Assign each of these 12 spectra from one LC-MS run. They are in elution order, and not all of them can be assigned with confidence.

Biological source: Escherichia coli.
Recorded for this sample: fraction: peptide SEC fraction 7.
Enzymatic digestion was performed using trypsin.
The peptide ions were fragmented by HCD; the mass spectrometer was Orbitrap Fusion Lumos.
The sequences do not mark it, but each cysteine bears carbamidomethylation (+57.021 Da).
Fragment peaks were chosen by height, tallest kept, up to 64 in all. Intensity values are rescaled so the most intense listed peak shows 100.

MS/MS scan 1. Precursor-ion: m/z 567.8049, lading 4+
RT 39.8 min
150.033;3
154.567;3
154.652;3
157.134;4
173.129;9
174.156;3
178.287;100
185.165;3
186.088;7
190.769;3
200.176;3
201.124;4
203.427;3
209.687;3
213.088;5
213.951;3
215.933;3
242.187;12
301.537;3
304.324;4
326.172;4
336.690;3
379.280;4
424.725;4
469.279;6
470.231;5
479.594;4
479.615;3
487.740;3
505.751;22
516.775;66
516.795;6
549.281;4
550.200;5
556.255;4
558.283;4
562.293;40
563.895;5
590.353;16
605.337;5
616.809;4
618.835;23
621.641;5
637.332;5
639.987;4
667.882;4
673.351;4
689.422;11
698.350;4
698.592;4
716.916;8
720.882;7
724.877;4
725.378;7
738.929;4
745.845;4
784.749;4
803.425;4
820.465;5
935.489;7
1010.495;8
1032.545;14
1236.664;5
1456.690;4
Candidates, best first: {"AHVKGESTEALLPN(+0.98)MVATSLAK": "90%"}
Interpreted peaks: {"y10(2+)": 516.775, "b11(2+)": 562.293, "b12(2+)": 618.835, "b10(2+)": 505.751, "y6": 590.353, "y10": 1032.545, "y7": 689.422, "b10": 1010.495, "y9": 935.489, "b14(2+) isotope": 725.378, "b9(2+)": 470.231, "int PN(+0.98)": 213.088, "b12": 1236.664, "y8": 820.465, "b14(2+)": 724.877, "int LPN(+0.98)": 326.172, "y2-NH3": 201.124}

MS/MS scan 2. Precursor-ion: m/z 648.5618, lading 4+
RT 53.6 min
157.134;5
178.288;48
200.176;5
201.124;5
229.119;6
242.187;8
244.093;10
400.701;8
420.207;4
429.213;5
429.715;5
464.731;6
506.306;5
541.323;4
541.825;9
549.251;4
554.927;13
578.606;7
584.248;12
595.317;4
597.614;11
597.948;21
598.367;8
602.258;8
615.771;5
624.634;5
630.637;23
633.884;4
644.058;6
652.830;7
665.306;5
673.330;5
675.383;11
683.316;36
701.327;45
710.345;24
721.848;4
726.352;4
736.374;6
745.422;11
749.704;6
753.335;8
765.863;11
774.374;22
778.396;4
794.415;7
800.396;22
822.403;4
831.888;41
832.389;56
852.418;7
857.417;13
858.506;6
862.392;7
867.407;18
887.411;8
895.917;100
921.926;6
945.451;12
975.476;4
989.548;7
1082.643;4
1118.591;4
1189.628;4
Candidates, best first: {"EHFTSVVGADQDDAEMLAEELRK selected as M+1": "98%"}
Interpreted peaks: {"y16(2+)": 895.917, "y14(2+) isotope": 832.389, "b6": 701.327, "y14(2+)": 831.888, "b6-H2O": 683.316, "y12(2+)": 710.345, "y17(3+)": 630.637, "y13(2+)": 774.374, "b7": 800.396, "y16(3+) isotope": 597.948, "y15(2+)": 867.407, "y14(3+)": 554.927, "b8": 857.417, "y17(2+)": 945.451, "b5-H2O": 584.248, "y6": 745.422, "y16(3+)": 597.614, "y13-NH3(2+)": 765.863, "int DQ": 244.093, "b5": 602.258, "y16-NH3(2+)": 887.411, "b7(2+)": 400.701, "y8": 989.548, "y11(2+)": 652.830, "y15(3+)": 578.606, "b9(2+)": 464.731, "y7": 858.506, "parent-NH3(4+)": 644.058, "b8(2+) isotope": 429.715, "a6": 673.330, "b8(2+)": 429.213, "b8-H2O(2+)": 420.207, "y20(3+)": 726.352, "y9": 1118.591, "y10": 1189.628, "y10(2+)": 595.317}

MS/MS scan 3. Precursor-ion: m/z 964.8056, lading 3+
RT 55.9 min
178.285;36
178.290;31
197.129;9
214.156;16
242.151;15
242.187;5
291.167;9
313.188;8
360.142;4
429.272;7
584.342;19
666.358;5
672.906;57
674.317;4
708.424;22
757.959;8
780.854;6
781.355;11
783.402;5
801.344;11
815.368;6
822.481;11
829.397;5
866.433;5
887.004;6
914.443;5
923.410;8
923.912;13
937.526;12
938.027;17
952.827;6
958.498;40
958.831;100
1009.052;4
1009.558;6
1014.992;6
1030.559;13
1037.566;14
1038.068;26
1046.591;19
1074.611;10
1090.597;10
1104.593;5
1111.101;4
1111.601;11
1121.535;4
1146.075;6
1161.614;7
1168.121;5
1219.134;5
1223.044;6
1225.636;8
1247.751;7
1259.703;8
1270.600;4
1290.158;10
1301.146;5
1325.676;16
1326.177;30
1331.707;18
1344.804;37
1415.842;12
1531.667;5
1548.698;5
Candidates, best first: {"MYKNIVDGNHQMEPGMPESFNVLLK selected as M+1": "45%"}
Interpreted peaks: {"y9": 1046.591, "y12": 1331.707, "b16(2+) isotope": 923.912, "b13(2+) isotope": 781.355, "b16(2+)": 923.410, "b13(2+)": 780.854, "y23(3+)": 866.433, "y12(2+)": 666.358, "y2-H2O": 242.187, "y20(2+)": 1121.535}

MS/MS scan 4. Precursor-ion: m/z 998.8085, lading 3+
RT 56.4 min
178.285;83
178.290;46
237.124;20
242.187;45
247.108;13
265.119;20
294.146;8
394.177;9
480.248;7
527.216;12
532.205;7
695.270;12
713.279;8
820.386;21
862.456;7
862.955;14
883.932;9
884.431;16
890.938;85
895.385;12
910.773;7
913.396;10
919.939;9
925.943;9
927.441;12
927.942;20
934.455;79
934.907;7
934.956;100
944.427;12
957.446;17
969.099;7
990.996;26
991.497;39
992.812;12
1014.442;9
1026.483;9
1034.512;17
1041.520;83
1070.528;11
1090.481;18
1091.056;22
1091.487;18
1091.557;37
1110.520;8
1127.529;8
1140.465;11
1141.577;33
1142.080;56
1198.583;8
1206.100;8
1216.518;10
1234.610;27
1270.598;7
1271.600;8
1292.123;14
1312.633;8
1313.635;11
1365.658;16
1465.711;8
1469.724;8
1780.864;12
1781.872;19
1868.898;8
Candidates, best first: unidentified

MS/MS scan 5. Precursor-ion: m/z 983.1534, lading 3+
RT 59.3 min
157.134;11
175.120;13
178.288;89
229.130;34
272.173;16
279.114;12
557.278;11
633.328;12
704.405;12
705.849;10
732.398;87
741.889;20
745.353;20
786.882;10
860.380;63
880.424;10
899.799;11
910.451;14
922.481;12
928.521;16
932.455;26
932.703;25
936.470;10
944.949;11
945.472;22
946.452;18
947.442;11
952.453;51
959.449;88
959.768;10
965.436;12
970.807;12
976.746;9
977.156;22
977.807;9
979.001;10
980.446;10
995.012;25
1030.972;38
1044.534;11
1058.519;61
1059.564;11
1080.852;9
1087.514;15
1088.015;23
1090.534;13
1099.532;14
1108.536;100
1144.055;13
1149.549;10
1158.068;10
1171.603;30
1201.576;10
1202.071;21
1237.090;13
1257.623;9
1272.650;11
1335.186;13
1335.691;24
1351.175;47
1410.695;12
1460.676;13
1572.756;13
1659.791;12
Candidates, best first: {"FKDEIVPVMTQSN(+0.98)GQTLVVDTDEQPR": "90%", "FKDEIVPVMTQSNGQ(+0.98)TLVVDTDEQPR": "5%"}
Too few site-determining ions to place the modification firmly.
Interpreted peaks (best match): {"y20(2+)": 1108.536, "y8": 959.449, "b6": 732.398, "y7": 860.380, "y9": 1058.519, "y10": 1171.603, "b18(2+)": 995.012, "parent-H2O(3+)": 977.156, "b17(2+)": 945.472, "b22-NH3(2+) isotope": 1202.071, "y6": 745.353, "y2": 272.173, "b8": 928.521, "y20-H2O(2+)": 1099.532, "y1": 175.120, "y14": 1572.756, "b5": 633.328, "a6": 704.405, "y15": 1659.791, "y11": 1272.650, "y17(2+)": 944.949, "int PVMTQ": 557.278, "b9": 1059.564, "y14(2+)": 786.882, "b17-H2O(2+)": 936.470, "b22-NH3(2+)": 1201.576, "y21(2+)": 1158.068, "b16-NH3(2+)": 880.424, "y21-NH3(2+)": 1149.549}

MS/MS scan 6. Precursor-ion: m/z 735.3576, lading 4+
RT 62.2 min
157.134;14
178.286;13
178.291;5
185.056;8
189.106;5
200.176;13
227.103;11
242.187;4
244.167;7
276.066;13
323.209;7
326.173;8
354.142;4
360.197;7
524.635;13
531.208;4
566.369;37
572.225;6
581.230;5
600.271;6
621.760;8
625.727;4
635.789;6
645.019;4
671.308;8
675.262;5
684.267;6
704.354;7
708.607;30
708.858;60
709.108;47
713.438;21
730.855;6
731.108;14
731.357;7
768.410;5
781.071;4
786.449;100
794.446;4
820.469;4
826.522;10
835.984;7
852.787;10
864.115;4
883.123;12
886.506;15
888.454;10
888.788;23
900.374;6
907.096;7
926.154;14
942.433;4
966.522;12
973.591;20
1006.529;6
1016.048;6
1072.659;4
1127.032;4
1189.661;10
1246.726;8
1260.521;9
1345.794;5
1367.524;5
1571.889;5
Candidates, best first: {"DCGCKP(+15.99)CICTVPEVSSVFIFPPKPK": "70%"}
Interpreted peaks: {"y14(2+)": 786.449, "y5": 566.369, "y23(3+) isotope": 888.788, "y6": 713.438, "y8": 973.591, "y16(2+)": 886.506, "parent-NH3(4+)": 731.108, "y14(3+)": 524.635, "b2": 276.066, "y17(2+)": 966.522, "int PE": 227.103, "y7": 826.522, "y23(3+)": 888.454, "int VPE": 326.173, "y11": 1246.726, "int PPK": 323.209, "parent-NH3(4+) isotope": 731.357, "y2": 244.167, "y15(2+)": 835.984, "b11(2+)": 684.267, "parent-H2O(4+)": 730.855, "b11-H2O(2+)": 675.262, "y12": 1345.794, "y14": 1571.889, "b11": 1367.524, "y9": 1072.659, "b10-H2O(2+)": 625.727}

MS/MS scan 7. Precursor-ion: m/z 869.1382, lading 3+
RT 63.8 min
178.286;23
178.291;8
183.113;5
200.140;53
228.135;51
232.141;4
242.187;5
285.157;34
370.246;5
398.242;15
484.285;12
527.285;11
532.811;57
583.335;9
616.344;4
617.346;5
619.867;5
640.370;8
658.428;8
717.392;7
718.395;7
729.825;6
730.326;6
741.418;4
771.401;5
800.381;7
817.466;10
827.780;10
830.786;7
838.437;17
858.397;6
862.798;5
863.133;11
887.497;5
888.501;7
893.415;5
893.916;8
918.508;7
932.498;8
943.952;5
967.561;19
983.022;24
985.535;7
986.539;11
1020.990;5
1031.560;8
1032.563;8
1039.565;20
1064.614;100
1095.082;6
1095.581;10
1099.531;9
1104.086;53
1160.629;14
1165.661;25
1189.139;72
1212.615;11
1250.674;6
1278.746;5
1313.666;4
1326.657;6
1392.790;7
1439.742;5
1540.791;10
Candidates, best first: {"NLGIELTDDQLNITPPPDVNGLKK selected as M+1": "99%"}
Interpreted peaks: {"y10": 1064.614, "y22(2+)": 1189.139, "y10(2+)": 532.811, "a2": 200.140, "y20(2+)": 1104.086, "b2": 228.135, "b3": 285.157, "y11": 1165.661, "y18(2+)": 983.022, "y19(2+)": 1039.565, "y9": 967.561, "b8-H2O": 838.437, "b4": 398.242, "y21(2+)": 1160.629, "y9(2+)": 484.285, "b5": 527.285, "parent-NH3(3+)": 863.133, "b11": 1212.615, "b14": 1540.791, "y20-NH3(2+)": 1095.581, "y15(2+)": 817.466, "y11(2+)": 583.335, "b10": 1099.531, "b6": 640.370, "y6": 658.428, "y17(2+)": 932.498, "y23(3+)": 830.786, "y13": 1392.790, "b12": 1326.657, "y20-H2O(2+)": 1095.082, "y12": 1278.746, "a4": 370.246, "parent-H2O(3+)": 862.798, "int LK": 242.187, "b13": 1439.742, "b7": 741.418}

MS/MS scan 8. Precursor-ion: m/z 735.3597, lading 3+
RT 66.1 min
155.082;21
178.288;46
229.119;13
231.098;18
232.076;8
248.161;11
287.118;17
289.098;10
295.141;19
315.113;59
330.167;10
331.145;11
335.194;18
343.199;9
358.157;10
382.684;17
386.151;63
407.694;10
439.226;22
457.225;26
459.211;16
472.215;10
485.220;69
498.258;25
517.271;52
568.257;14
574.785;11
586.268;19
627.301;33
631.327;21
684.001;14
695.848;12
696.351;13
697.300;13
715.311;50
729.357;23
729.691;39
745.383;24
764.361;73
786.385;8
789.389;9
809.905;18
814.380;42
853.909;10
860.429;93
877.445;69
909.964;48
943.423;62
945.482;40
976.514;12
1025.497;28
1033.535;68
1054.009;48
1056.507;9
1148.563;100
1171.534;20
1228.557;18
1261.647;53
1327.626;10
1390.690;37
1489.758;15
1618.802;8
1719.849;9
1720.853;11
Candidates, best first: {"PGCAVTEVEIDGVLHEYSTK": "99%"}
Interpreted peaks: {"y10": 1148.563, "y15(2+)": 860.429, "y6": 764.361, "y7": 877.445, "b5": 485.220, "y9": 1033.535, "b4": 386.151, "b9": 943.423, "b3": 315.113, "y11": 1261.647, "y9(2+)": 517.271, "b7": 715.311, "y16(2+)": 909.964, "y19(2+)": 1054.009, "b8": 814.380, "y17(2+)": 945.482, "parent-NH3(3+)": 729.691, "y12": 1390.690, "y5": 627.301, "y18(2+)": 1025.497, "a5": 457.225, "y4": 498.258, "y13(2+)": 745.383, "parent-H2O(3+)": 729.357, "y7(2+)": 439.226, "b2": 155.082, "y11(2+)": 631.327, "b11": 1171.534, "b6": 586.268, "y3": 335.194, "b12": 1228.557, "int TE": 231.098, "y14(2+)": 809.905, "y6(2+)": 382.684, "a3": 287.118, "int TEVE": 459.211, "y13": 1489.758, "y18(3+)": 684.001, "b6-H2O": 568.257, "int EV": 229.119, "b7-H2O": 697.300, "y12(2+) isotope": 696.351, "y12(2+)": 695.848, "y8": 976.514, "y10(2+)": 574.785, "y2": 248.161, "y15 isotope": 1720.853, "int CAV": 331.145, "a4": 358.157, "int GCA": 289.098, "b13": 1327.626, "b16(2+)": 853.909, "int VTE": 330.167, "b15(2+)": 789.389, "b10": 1056.507, "y15": 1719.849, "int CA": 232.076, "a8": 786.385, "y14": 1618.802}

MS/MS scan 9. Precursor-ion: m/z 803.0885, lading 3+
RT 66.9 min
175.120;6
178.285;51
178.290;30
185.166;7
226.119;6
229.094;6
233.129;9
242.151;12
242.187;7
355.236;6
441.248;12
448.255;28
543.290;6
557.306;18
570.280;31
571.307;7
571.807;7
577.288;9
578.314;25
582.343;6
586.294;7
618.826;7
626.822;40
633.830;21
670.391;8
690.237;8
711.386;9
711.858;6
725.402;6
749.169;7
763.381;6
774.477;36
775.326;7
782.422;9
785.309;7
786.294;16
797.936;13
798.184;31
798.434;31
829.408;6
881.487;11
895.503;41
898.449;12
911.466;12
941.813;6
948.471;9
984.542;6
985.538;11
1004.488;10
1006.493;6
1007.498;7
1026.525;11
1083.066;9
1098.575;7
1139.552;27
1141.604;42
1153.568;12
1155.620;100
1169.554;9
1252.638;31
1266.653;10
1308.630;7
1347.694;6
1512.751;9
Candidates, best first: {"HFLALEAENNLPYPQLPAE(+14.02)AR": "85%"}
Interpreted peaks: {"y10": 1155.620, "y8": 895.503, "b11(2+)": 626.822, "b11": 1252.638, "b10(2+)": 570.280, "y8(2+)": 448.255, "b10": 1139.552, "y10(2+)": 578.314, "y5": 557.306, "b8": 911.466, "int QL": 242.151, "b6": 711.386, "b7": 782.422, "b13": 1512.751, "y6": 670.391, "b9-H2O": 1007.498, "y1": 175.120, "int NN": 229.094, "b5": 582.343, "int PQ": 226.119}

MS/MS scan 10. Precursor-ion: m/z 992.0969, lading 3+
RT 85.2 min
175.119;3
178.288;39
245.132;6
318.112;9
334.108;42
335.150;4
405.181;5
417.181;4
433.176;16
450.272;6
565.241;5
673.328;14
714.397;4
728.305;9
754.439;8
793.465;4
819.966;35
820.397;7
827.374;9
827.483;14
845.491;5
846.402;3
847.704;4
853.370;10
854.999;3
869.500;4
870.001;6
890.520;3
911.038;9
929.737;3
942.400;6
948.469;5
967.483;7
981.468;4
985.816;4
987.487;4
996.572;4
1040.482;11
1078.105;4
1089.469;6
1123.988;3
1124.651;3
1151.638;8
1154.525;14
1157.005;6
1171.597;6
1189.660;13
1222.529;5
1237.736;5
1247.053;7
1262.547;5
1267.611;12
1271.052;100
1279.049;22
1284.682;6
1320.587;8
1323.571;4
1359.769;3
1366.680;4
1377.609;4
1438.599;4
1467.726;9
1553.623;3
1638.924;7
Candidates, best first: {"DAM(+15.99)VPMGGLLCMKDDSFFDVYTECR selected as M+1": "99%"}
Interpreted peaks: {"y21(2+)": 1271.052, "b3": 334.108, "b4": 433.176, "y5": 728.305, "y6": 827.374, "y22(2+)": 1320.587, "y19(2+)": 1157.005, "y7": 942.400, "y8": 1089.469, "y21-NH3(2+)": 1262.547, "y4": 565.241, "y20(2+)": 1222.529, "y6-H2O(2+)": 405.181, "y10": 1323.571, "y2": 335.150, "y11": 1438.599, "y1": 175.119, "y12": 1553.623, "y23(3+)": 929.737}

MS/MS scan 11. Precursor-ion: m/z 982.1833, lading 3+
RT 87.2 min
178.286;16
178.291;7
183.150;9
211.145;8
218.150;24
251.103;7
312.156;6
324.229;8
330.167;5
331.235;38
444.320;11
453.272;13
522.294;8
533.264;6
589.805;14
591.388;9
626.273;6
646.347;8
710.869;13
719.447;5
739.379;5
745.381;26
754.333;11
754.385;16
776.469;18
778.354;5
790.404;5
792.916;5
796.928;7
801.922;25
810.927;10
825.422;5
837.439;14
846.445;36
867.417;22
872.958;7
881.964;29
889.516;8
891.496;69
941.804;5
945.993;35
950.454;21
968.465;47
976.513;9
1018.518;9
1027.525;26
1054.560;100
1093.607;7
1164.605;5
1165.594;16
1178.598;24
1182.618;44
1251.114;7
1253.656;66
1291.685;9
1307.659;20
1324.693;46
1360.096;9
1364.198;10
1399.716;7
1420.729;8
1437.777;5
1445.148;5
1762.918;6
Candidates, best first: {"SQHCLQLTPILESLAAQYN(+0.98)GQFILAK": "99%"}
Interpreted peaks: {"y9": 1054.560, "y8": 891.496, "y11": 1253.656, "b8": 968.465, "y12": 1324.693, "y10": 1182.618, "y3": 331.235, "b15(2+)": 846.445, "b17(2+)": 945.993, "b16(2+)": 881.964, "b18(2+)": 1027.525, "b13-H2O(2+)": 745.381, "b14-H2O(2+)": 801.922, "b10": 1178.598, "y2": 218.150, "b7": 867.417, "b8-H2O": 950.454, "b23(2+)": 1307.659, "y7": 776.469, "y10-NH3": 1165.594, "b13(2+)": 754.385, "b15-H2O(2+)": 837.439, "b10(2+)": 589.805, "b12(2+)": 710.869, "int PILE": 453.272, "y4": 444.320, "b6": 754.333, "b14(2+)": 810.927, "b24(2+)": 1364.198, "parent-NH3(3+)": 976.513, "b11": 1291.685, "y5": 591.388, "int PI-CO": 183.150, "b18-H2O(2+)": 1018.518, "b11(2+)": 646.347, "int PIL": 324.229, "b12": 1420.729, "int PI": 211.145, "b16-H2O(2+)": 872.958, "b25(2+)": 1399.716, "b22(2+)": 1251.114, "int LES-H2O": 312.156, "b16": 1762.918, "b9(2+)": 533.264, "b5": 626.273, "y13": 1437.777, "y6": 719.447, "int LES": 330.167}

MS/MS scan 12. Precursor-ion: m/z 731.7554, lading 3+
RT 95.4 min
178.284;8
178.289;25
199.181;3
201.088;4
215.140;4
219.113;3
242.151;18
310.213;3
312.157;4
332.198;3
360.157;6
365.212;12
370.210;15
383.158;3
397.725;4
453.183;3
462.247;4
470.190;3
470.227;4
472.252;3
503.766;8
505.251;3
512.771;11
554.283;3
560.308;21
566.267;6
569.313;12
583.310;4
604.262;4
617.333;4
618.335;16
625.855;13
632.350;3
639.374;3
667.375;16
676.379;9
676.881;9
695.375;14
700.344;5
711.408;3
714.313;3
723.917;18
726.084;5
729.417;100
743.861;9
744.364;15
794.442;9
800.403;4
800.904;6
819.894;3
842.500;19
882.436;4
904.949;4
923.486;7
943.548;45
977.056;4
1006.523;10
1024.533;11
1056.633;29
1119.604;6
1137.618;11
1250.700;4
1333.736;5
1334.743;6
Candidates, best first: {"LQQPDIVETLITLPE(+14.02)TQLK": "80%"}
Interpreted peaks: {"y6": 729.417, "y8": 943.548, "y9": 1056.633, "y7": 842.500, "b2": 242.151, "a6": 667.375, "b3": 370.210, "b6": 695.375, "y6(2+)": 365.212, "b9": 1024.533, "b10": 1137.618, "b9-H2O": 1006.523, "b7": 794.442, "b8": 923.486, "b12-H2O isotope": 1334.743, "b10-H2O": 1119.604, "b12-H2O": 1333.736, "parent-NH3(3+)": 726.084, "int TL": 215.140, "int PE(+14.02)TQ": 470.227, "int PE(+14.02)TQL": 583.310, "b11": 1250.700, "int PDIVE": 554.283, "y6-H2O": 711.408}